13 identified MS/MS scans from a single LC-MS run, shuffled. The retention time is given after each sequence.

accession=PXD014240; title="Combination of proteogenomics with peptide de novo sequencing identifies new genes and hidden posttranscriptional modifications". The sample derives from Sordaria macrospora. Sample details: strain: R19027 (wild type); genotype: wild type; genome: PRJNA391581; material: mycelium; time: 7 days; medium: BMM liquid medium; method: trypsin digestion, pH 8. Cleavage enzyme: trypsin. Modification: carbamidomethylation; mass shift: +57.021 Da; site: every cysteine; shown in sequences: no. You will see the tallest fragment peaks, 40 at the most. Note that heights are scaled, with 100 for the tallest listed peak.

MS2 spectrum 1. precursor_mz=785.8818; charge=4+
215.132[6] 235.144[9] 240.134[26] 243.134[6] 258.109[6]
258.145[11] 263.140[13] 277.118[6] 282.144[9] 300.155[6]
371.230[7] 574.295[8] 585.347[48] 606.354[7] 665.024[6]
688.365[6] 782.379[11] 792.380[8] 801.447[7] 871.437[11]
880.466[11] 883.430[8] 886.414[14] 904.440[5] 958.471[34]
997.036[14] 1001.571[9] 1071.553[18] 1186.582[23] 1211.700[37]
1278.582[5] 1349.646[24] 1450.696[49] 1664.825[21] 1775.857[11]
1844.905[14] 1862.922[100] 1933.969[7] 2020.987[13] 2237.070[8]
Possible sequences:
#1 GTVIFEQESESAPTTITYDISGNDPNAKR (confident, 99%)
Assignments: 1862.922 is y17 | 1450.696 is y13 | 585.347 is y5 | 958.471 is y9 | 240.134 is b3-H2O | 1349.646 is y12 | 1186.582 is y11 | 1664.825 is y15 | 1071.553 is y10 | 1844.905 is y17-H2O | 2020.987 is y19 | 258.145 is b3 | 871.437 is y8 | 282.144 is PTT-H2O internal | 2237.070 is y21 | 883.430 is y16²⁺ | 371.230 is b4 | 1933.969 is y18 | 258.109 is EQ internal | 277.118 is FE internal | 300.155 is PTT internal | 1278.582 is b12 | 904.440 is b8
Elution time: 60.7 minutes

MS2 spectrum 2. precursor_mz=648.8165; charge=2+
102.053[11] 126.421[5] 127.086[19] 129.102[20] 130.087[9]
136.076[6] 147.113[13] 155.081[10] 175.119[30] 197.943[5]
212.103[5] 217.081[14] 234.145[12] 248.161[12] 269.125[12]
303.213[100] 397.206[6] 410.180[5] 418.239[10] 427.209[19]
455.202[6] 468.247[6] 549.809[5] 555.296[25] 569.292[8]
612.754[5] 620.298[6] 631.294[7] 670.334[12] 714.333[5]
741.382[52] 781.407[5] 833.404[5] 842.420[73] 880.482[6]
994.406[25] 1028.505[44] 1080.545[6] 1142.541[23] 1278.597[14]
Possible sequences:
#1 GPNWTWHDKR (confident, 99%)
Assignments: 303.213 is y2 | 842.420 is y6 | 741.382 is y5 | 1028.505 is y7 | 175.119 is y1 | 994.406 is b8 | 555.296 is y4 | 1142.541 is y8 | 127.086 is a2 | 427.209 is a4 | 269.125 is b3 | 155.081 is b2 | 418.239 is y3 | 455.202 is b4 | 620.298 is y9²⁺ | 212.103 is PN internal
Elution time: 13.3 minutes

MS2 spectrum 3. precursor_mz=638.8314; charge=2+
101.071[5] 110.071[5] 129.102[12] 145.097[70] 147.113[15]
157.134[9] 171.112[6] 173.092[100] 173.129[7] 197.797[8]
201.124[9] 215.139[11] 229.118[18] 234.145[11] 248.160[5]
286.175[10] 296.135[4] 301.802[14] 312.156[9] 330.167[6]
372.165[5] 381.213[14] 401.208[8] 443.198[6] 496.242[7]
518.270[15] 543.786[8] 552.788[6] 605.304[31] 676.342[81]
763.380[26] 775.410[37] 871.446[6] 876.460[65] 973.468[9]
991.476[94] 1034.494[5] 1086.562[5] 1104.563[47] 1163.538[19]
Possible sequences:
#1 TALDTVASHFSK (confident, 99%)
Assignments: 173.092 is b2 | 991.476 is y9 | 676.342 is y6 | 145.097 is a2 | 876.460 is y8 | 1104.563 is y10 | 775.410 is y7 | 605.304 is y5 | 229.118 is LD internal | 518.270 is y4 | 147.113 is y1 | 381.213 is y3 | 129.102 is y1-H2O | 234.145 is y2 | 286.175 is b3 | 201.124 is TV internal | 312.156 is LDT-H2O internal | 973.468 is y9-H2O | 401.208 is b4 | 543.786 is y10-H2O²⁺ | 173.129 is TV-CO internal | 496.242 is y9²⁺ | 552.788 is y10²⁺ | 171.112 is VA internal | 330.167 is LDT internal | 1086.562 is y10-H2O | 110.071 is immonium H | 372.165 is SHF internal | 296.135 is ASH internal
Elution time: 36.3 minutes

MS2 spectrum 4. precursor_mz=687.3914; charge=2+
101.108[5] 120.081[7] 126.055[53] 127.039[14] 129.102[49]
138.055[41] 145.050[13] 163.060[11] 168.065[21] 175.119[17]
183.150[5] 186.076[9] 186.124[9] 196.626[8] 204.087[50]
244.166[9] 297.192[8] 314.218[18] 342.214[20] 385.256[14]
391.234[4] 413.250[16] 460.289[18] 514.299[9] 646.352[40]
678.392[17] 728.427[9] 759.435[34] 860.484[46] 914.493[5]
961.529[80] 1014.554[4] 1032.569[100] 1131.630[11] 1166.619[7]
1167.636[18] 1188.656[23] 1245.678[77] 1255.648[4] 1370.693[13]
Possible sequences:
#1 KGGVATTLGEATLR (confident, 99%)
Assignments: 1032.569 is y10 | 961.529 is y9 | 1245.678 is y13 | 860.484 is y8 | 646.352 is y6 | 759.435 is y7 | 1188.656 is y12 | 342.214 is b4 | 460.289 is y4 | 314.218 is a4 | 175.119 is y1 | 413.250 is b5 | 385.256 is a5 | 1131.630 is y11 | 514.299 is b6 | 186.124 is b2 | 728.427 is b8 | 101.108 is a1 | 914.493 is b10 | 1014.554 is y10-H2O
Elution time: 27.1 minutes

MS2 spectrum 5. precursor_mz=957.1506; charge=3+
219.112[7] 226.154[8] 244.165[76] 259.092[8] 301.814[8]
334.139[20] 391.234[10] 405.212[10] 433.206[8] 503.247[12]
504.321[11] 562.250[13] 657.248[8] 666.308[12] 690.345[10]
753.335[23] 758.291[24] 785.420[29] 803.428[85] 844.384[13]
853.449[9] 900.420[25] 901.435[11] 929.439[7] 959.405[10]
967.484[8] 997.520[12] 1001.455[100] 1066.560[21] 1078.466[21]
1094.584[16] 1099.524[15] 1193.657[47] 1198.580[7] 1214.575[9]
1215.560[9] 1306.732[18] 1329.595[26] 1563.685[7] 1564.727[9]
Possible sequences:
#1 FADVEKLPPPVLSFDNVTFSYSGDPK (confident, 99%)
Assignments: 1001.455 is y9 | 803.428 is b7 | 244.165 is y2 | 1193.657 is b11 | 785.420 is b7-H2O | 1329.595 is y12 | 753.335 is y7 | 334.139 is b3 | 1306.732 is b12 | 1094.584 is b10 | 562.250 is b5 | 503.247 is y5 | 666.308 is y6 | 997.520 is b9 | 504.321 is PPPVL internal | 391.234 is PPPV internal | 690.345 is b6 | 405.212 is a4 | 1214.575 is y11 | 433.206 is b4 | 226.154 is y2-H2O | 219.112 is b2 | 1563.685 is y14
Elution time: 85.0 minutes

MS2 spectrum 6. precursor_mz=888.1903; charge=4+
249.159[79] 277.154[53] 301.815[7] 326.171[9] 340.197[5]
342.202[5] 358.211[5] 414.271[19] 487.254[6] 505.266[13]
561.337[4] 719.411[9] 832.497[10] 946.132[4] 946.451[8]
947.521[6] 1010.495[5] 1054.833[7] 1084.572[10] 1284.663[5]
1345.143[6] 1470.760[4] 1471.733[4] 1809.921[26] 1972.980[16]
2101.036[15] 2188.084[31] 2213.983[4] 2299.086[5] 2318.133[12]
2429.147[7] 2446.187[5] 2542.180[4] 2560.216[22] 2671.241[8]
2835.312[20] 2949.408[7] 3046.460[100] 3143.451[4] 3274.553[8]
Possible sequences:
#1 YLLDPLFENQESGAYPNKWAEHDLGTFPVAK (confident, 99%)
Assignments: 249.159 is a2 | 277.154 is b2 | 2188.084 is y20 | 1809.921 is y16 | 2835.312 is y25 | 414.271 is y4 | 1972.980 is y17 | 2101.036 is y19 | 505.266 is b4 | 1084.572 is y10 | 832.497 is y8 | 326.171 is LDP internal | 719.411 is y7 | 2671.241 is y24-NH3 | 487.254 is b4-H2O | 947.521 is y9 | 1284.663 is y12 | 2299.086 is y21-H2O | 342.202 is LLD internal | 340.197 is PNK internal | 358.211 is PLF internal | 3143.451 is y28-NH3 | 2542.180 is y23-NH3 | 1470.760 is y13 | 561.337 is y5
Elution time: 80.4 minutes

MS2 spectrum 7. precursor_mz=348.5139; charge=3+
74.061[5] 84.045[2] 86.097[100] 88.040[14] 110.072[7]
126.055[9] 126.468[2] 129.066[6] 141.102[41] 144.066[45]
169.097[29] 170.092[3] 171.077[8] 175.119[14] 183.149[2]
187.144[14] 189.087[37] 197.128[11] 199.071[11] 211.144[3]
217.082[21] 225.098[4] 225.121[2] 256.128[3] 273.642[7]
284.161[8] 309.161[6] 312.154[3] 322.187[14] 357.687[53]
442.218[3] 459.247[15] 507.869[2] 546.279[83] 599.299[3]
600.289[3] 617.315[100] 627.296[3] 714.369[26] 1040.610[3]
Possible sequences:
#1 DTIPASHFR (confident, 99%)
Assignments: 86.097 is immonium L/I | 617.315 is y5 | 546.279 is y4 | 357.687 is y6²⁺ | 141.102 is PA-CO internal | 189.087 is a2 | 169.097 is PA internal | 714.369 is y6 | 217.082 is b2 | 459.247 is y3 | 322.187 is y2 | 175.119 is y1 | 88.040 is a1 | 199.071 is b2-H2O | 110.072 is immonium H | 273.642 is y4²⁺ | 309.161 is y5²⁺ | 74.061 is immonium T | 225.098 is SH internal | 256.128 is PAS internal | 312.154 is b3-H2O | 211.144 is IP internal | 599.299 is y5-H2O | 442.218 is y3-NH3 | 600.289 is y5-NH3 | 183.149 is IP-CO internal
Elution time: 18.2 minutes

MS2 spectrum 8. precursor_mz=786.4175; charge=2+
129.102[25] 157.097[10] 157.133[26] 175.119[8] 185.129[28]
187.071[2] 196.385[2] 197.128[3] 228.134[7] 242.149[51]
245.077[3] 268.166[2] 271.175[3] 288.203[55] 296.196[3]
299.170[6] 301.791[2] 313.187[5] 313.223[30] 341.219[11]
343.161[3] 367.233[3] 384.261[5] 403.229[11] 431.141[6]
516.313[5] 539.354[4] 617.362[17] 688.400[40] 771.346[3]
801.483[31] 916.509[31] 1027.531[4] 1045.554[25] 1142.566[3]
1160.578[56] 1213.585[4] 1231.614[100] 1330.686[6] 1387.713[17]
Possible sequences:
#1 ALGVADEDIATIDLR (confident, 99%)
Assignments: 1231.614 is y11 | 1160.578 is y10 | 288.203 is y2 | 242.149 is b3 | 688.400 is y6 | 916.509 is y8 | 801.483 is y7 | 313.223 is a4 | 185.129 is b2 | 157.133 is a2 | 1045.554 is y9 | 129.102 is GV-CO internal | 1387.713 is y13 | 617.362 is y5 | 341.219 is b4 | 403.229 is y3 | 157.097 is GV internal | 175.119 is y1 | 228.134 is GVA internal | 1330.686 is y12 | 431.141 is ADED internal | 516.313 is y4 | 343.161 is GVAD internal | 771.346 is b8 | 271.175 is y2-NH3 | 1142.566 is y10-H2O | 245.077 is DE internal | 187.071 is AD internal
Elution time: 66.7 minutes

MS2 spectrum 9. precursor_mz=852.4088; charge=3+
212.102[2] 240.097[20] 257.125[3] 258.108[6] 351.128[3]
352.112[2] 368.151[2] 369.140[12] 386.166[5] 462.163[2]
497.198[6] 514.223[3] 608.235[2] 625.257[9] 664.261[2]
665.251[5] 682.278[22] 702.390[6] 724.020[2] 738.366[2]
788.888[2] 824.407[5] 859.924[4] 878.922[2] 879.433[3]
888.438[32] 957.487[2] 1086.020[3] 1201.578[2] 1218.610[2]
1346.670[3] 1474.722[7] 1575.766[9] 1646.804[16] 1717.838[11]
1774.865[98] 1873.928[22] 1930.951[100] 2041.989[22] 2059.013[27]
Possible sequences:
#1 [-17.0265]-QQEQQGVGAATGAGAGGSLSDEELRR (confident, 99%)
Assignments: 1930.951 is y21 | 1774.865 is y19 | 2059.013 is y22 | 1873.928 is y20 | 2041.989 is y22-NH3 | 682.278 is b6 | 240.097 is b2 | 1646.804 is y17 | 369.140 is b3 | 1717.838 is y18 | 1575.766 is y16 | 625.257 is b5 | 1474.722 is y15 | 497.198 is b4 | 702.390 is y5 | 258.108 is QE internal | 386.166 is QEQ internal | 665.251 is b6-NH3 | 1346.670 is y13 | 257.125 is QQ internal | 351.128 is b3-H2O | 514.223 is QEQQ internal | 1218.610 is y11 | 352.112 is b3-NH3 | 212.102 is a2 | 664.261 is b6-H2O | 608.235 is b5-NH3 | 1201.578 is y11-NH3
Elution time: 42.4 minutes

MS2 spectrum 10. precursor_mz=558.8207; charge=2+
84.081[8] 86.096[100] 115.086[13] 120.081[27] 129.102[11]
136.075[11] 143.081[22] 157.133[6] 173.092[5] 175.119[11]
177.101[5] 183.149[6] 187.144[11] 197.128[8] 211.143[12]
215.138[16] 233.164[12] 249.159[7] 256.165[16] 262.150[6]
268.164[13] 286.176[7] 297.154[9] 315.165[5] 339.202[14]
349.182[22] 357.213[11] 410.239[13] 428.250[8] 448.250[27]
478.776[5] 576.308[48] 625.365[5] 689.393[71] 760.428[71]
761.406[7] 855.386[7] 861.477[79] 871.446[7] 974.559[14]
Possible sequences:
#1 AALTALQVSSR (confident, 99%)
Assignments: 86.096 is immonium L/I | 861.477 is y8 | 689.393 is y6 | 760.428 is y7 | 576.308 is y5 | 448.250 is y4 | 349.182 is y3 | 143.081 is b2 | 256.165 is b3 | 215.138 is LT internal | 974.559 is y9 | 339.202 is b4-H2O | 115.086 is a2 | 268.164 is ALT-H2O internal | 410.239 is b5-H2O | 187.144 is LT-CO internal | 357.213 is b4 | 175.119 is y1 | 297.154 is QVS-H2O internal | 197.128 is LT-H2O internal | 428.250 is b5 | 286.176 is ALT internal | 262.150 is y2 | 315.165 is QVS internal | 478.776 is y9-H2O²⁺ | 173.092 is TA internal
Elution time: 35.3 minutes

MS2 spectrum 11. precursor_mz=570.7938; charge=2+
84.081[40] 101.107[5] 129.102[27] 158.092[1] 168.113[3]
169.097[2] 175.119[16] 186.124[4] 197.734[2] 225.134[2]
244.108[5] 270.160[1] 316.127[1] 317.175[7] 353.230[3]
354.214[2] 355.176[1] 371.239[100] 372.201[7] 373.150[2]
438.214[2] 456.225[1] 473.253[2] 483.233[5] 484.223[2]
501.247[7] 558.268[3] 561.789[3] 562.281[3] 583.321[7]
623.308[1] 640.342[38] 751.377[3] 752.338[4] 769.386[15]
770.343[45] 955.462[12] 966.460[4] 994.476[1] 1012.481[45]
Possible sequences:
#1 KGWEGPDPVR (confident, 99%)
Assignments: 371.239 is y3 | 1012.481 is y9 | 770.343 is b7 | 84.081 is immonium K-NH3 | 640.342 is y6 | 175.119 is y1 | 769.386 is y7 | 955.462 is y8 | 583.321 is y5 | 501.247 is b4 | 372.201 is b3 | 244.108 is GW internal | 101.107 is a1 | 483.233 is b4-H2O | 752.338 is b7-H2O | 186.124 is b2 | 966.460 is b9 | 562.281 is precursor-NH3²⁺ | 558.268 is b5 | 561.789 is precursor-H2O²⁺ | 353.230 is y3-H2O | 751.377 is y7-H2O | 168.113 is b2-H2O | 354.214 is y3-NH3 | 169.097 is b2-NH3 | 373.150 is GWE internal | 484.223 is b4-NH3 | 473.253 is a4 | 316.127 is WE internal | 158.092 is y1-NH3 | 355.176 is b3-NH3 | 994.476 is y9-H2O | 623.308 is y6-NH3
Elution time: 18.6 minutes

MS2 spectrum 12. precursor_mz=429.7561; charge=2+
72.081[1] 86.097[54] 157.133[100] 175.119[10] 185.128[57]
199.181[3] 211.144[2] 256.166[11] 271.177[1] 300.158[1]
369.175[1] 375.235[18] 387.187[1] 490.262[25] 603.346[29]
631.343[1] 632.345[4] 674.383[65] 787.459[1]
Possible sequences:
#1 ALALDSLR (confident, 99%)
Assignments: 157.133 is a2 | 674.383 is y6 | 185.128 is b2 | 86.097 is immonium L/I | 603.346 is y5 | 490.262 is y4 | 375.235 is y3 | 256.166 is b3 | 175.119 is y1 | 271.177 is y2-NH3 | 387.187 is ALDS internal | 300.158 is ALD internal
Elution time: 40.8 minutes

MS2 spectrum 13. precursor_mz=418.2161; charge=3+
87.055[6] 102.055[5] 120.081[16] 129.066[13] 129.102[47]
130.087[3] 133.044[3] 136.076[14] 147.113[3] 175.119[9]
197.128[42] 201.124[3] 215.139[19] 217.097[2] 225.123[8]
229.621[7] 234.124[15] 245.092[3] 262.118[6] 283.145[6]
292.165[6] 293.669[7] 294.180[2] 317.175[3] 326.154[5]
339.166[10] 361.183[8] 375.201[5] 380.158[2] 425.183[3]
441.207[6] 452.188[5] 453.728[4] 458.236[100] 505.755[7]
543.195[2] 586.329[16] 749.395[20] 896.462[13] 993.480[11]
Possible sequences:
#1 EINFYKPGER (confident, 99%)
Assignments: 458.236 is y4 | 749.395 is y6 | 215.139 is a2 | 586.329 is y5 | 120.081 is immonium F | 234.124 is NF-CO internal | 136.076 is immonium Y | 896.462 is y7 | 993.480 is y8-NH3 | 339.166 is b3-H2O | 175.119 is y1 | 225.123 is b2-H2O | 361.183 is y3 | 229.621 is y4²⁺ | 505.755 is y8²⁺ | 293.669 is y5²⁺ | 292.165 is YK internal | 441.207 is y4-NH3 | 87.055 is immonium N | 262.118 is NF internal | 375.201 is y6²⁺ | 102.055 is a1 | 425.183 is NFY internal
Elution time: 26.2 minutes